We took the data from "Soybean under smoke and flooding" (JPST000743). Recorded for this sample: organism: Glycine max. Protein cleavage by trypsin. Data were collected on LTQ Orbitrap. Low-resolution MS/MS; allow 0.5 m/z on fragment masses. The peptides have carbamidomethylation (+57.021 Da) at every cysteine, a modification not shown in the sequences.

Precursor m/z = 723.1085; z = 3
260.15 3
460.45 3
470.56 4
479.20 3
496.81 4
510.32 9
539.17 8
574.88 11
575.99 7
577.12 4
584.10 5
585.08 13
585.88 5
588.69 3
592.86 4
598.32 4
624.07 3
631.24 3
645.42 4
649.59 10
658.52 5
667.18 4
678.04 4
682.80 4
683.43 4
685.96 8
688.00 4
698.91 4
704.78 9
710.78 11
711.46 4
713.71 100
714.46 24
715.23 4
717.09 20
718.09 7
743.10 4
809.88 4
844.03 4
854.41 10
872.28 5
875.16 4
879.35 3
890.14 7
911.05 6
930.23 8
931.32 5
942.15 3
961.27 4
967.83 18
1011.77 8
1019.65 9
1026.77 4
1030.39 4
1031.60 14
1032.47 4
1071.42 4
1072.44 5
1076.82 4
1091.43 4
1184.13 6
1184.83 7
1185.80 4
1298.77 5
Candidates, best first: {"VLGVNTVPVLVGPVSYLLLSK": "probable, 85%", "none of these": "outside chance, 15%"}
Modified residues: none
Theoretical neutral mass: 2166.3028 Da
Error: +0.4 ppm
Matched intensity: 18%
Neutral mass: 2166.304 Da
Order taken from the database: V1-V7, P8-L10, P13-L17, S20-K21
Peaks accounted for:
b(19)++ 967.83
b(12)++ 574.88
b(17)++ 854.41
y(9)++ 510.32
y(9) 1019.65
y(10)++ 539.17
b(18)++ 911.05
y(14)++ 743.10
b(10)++ 496.81
b(7) 683.43
y(10) 1076.82
y(4) 460.45